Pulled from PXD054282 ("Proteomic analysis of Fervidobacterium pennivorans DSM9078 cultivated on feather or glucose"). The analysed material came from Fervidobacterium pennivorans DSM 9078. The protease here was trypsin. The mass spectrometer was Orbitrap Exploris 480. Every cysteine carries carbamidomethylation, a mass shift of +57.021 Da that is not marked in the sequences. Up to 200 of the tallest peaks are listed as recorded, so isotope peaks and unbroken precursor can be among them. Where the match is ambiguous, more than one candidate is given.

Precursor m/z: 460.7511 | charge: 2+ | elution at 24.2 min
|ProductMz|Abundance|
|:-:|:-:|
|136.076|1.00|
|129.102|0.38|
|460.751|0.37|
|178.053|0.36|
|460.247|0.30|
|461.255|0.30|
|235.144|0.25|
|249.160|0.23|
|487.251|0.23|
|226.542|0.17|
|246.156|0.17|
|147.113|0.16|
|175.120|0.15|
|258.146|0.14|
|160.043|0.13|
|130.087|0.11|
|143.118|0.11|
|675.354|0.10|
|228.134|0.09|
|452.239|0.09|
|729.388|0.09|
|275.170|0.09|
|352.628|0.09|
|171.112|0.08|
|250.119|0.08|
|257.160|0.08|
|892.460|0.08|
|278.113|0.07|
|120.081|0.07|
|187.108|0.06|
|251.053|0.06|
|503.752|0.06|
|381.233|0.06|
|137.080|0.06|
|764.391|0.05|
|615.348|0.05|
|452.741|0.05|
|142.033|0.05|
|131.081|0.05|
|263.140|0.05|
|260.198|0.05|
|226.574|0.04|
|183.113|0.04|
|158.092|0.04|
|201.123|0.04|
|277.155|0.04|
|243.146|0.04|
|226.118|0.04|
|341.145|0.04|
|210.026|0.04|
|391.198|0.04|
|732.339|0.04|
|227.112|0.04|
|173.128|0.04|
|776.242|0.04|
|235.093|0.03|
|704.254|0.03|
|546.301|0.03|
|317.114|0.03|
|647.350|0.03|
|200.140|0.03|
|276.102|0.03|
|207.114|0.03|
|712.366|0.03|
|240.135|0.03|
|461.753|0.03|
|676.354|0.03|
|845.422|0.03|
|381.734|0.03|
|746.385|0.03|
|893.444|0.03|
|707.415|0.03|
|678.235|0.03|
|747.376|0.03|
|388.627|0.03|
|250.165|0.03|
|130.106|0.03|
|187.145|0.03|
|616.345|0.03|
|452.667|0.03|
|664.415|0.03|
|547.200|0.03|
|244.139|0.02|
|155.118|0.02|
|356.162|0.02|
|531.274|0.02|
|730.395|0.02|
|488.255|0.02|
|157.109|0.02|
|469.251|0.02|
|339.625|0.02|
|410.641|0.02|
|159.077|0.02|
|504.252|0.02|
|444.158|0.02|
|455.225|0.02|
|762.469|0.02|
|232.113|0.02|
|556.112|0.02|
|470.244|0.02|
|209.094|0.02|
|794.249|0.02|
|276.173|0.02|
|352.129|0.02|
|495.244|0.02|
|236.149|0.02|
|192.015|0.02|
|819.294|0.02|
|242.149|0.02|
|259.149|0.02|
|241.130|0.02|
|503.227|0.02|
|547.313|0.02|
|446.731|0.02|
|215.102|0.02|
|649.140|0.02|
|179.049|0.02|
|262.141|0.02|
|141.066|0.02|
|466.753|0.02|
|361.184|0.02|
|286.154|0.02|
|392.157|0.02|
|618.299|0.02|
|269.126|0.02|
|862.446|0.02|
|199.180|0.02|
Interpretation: no reliable match